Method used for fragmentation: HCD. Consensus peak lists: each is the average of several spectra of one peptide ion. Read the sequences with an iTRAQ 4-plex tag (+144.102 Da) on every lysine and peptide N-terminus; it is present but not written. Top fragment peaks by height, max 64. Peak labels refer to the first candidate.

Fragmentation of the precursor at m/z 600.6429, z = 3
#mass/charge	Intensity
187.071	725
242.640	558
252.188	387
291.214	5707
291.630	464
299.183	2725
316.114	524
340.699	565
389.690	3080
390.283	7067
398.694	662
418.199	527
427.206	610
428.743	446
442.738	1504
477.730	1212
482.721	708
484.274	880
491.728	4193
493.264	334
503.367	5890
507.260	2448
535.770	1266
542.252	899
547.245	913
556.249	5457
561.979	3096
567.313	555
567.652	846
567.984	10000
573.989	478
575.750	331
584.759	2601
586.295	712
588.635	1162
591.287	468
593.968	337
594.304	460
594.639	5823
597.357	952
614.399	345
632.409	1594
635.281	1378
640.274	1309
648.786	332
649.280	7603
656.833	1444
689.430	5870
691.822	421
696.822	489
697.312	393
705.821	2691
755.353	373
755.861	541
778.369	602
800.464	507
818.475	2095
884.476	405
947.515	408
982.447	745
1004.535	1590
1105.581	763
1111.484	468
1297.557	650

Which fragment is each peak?
187.071 [int. GE], 242.640 [b3-H3PO4²⁺], 252.188 [y3²⁺], 291.214 [y1], 291.630 [b3²⁺], 299.183 [b4-H3PO4²⁺], 316.114 [int. GEE], 389.690 [b5-H2O²⁺], 390.283 [y2], 398.694 [b5²⁺], 418.199 [b6-H2O²⁺], 427.206 [b6²⁺], 442.738 [b7-H3PO4²⁺], 482.721 [b7-H2O²⁺], 484.274 [b3-H3PO4], 491.728 [b7²⁺], 503.367 [y3], 507.260 [b8-H3PO4²⁺], 535.770 [b9-H3PO4²⁺], 547.245 [b8-H2O²⁺], 556.249 [b8²⁺], 567.984 [parent-H3PO4³⁺], 575.750 [b9-H2O²⁺], 584.759 [b9²⁺], 594.639 [parent-H2O³⁺], 597.357 [b4-H3PO4], 614.399 [y4-H2O], 632.409 [y4], 640.274 [b10-H2O²⁺], 649.280 [b10²⁺], 656.833 [b11-H3PO4²⁺], 689.430 [y5], 696.822 [b11-H2O²⁺], 697.312 [b11-NH3²⁺], 705.821 [b11²⁺], 755.353 [b12²⁺], 755.861 [b12²⁺ isotope], 778.369 [b5-H2O], 800.464 [y6-H2O], 818.475 [y6], 884.476 [b7-H3PO4], 947.515 [y7], 982.447 [b7], 1004.535 [y8], 1105.581 [y9], 1111.484 [b8], 1297.557 [b10]

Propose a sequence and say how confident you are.
RNS[Phospho]LTGEEGELVK
Probability correct: 99%

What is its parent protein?
Sphingosine-1-phosphate phosphatase 1 (Sgpp1, Q9JI99), residues 99 to 111.